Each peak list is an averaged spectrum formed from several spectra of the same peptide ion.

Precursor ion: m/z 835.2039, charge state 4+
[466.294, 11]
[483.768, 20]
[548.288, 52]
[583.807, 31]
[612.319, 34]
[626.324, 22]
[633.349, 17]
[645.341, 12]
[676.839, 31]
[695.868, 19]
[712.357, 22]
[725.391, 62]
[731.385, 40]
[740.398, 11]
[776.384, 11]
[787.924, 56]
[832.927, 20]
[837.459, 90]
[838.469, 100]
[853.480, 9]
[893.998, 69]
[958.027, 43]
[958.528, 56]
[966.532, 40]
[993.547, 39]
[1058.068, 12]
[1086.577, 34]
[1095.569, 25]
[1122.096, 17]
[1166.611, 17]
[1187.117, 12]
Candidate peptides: {"VPGVLC[Carbamidomethyl]VLQEAGEAQLVLATGEHLLQDRPPK": "fair, 80%", "PVGVLC[Carbamidomethyl]VLQEAGEAQLVLATGEHLLQDRPPK": "speculative, 15%"}
The peaks leave doubt about the order of one residue pair.
Explained peaks, taking the likeliest candidate:
ion	m/z
b5	466.294
b6	626.324
y11++	645.341
y12++	695.868
b7	725.391
y13++	731.385
y6	740.398
y14++	787.924
y15++	837.459
b8	838.469
y7	853.480
y16++	893.998
y17++	958.027
y17++ isotope	958.528
b9	966.532
y18++	993.547
y19++	1058.068
y20++	1086.577
b10	1095.569
y21++	1122.096
b11	1166.611

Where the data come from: organism=Zea mays. The fragmentation method was CID.